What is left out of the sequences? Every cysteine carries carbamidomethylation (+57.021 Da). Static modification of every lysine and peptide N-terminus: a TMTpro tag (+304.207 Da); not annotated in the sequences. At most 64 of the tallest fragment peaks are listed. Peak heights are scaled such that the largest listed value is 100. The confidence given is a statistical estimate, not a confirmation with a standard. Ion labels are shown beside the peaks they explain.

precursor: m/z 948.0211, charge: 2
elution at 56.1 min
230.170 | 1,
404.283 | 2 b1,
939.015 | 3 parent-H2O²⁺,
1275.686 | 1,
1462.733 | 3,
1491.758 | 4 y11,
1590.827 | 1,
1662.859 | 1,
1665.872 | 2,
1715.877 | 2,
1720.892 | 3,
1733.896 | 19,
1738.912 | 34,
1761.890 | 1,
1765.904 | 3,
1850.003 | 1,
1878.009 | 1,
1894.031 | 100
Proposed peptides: {"VSEQTLQSASSK plus a sodium ion in place of a proton (+21.982 Da), site not determined": "weak"}

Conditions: Species: Rattus norvegicus. The sample: material: hippocampus; time: young adult (8 weeks old at start); tmt mix: ethanol gavage and water gavage rats; fraction: 2. The protease here was trypsin. Measured on Q Exactive HF.